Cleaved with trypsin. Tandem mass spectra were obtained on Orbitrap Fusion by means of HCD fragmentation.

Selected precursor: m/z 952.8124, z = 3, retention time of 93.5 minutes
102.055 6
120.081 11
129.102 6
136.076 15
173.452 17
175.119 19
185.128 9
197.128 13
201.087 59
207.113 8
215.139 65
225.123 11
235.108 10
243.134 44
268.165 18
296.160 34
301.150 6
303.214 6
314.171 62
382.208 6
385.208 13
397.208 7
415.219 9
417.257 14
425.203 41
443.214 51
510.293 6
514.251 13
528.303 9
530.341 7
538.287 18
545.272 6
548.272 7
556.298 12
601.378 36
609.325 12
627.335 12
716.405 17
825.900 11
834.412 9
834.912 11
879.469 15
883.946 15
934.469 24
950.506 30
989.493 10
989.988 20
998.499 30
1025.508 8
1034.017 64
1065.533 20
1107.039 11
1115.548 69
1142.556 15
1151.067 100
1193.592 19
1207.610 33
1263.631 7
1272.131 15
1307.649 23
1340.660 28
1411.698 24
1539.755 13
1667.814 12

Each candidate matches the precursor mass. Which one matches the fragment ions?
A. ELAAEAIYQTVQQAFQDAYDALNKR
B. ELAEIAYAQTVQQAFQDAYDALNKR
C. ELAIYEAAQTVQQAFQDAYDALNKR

Answer: B

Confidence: 99%
Peak annotations: {"a1": 102.055, "F immonium": 120.081, "Y immonium": 136.076, "y1": 175.119, "internal LA": 185.128, "internal AE": 201.087, "internal AY-CO": 207.113, "a2": 215.139, "b2-H2O": 225.123, "internal AY": 235.108, "b2": 243.134, "b3-H2O": 296.160, "internal AQT": 301.150, "y2": 303.214, "b3": 314.171, "internal AEIA": 385.208, "a4": 415.219, "y3": 417.257, "b4-H2O": 425.203, "b4": 443.214, "a5": 528.303, "y4": 530.341, "b5-H2O": 538.287, "b5": 556.298, "y5": 601.378, "b6-H2O": 609.325, "b6": 627.335, "y6": 716.405, "y14-NH3^2": 825.900, "y14^2": 834.412, "y14^2 isotope": 834.912, "y7": 879.469, "y15^2": 883.946, "y16^2": 934.469, "y8": 950.506, "b9": 989.493, "y17-NH3^2": 989.988, "y17^2": 998.499, "y18-NH3^2": 1025.508, "y18^2": 1034.017, "y9": 1065.533, "y19-NH3^2": 1107.039, "y19^2": 1115.548, "y20-NH3^2": 1142.556, "y20^2": 1151.067, "y10": 1193.592, "y21^2": 1207.610, "y22^2": 1272.131, "y23^2": 1307.649, "y11": 1340.660, "y12": 1411.698, "y13": 1539.755, "y14": 1667.814}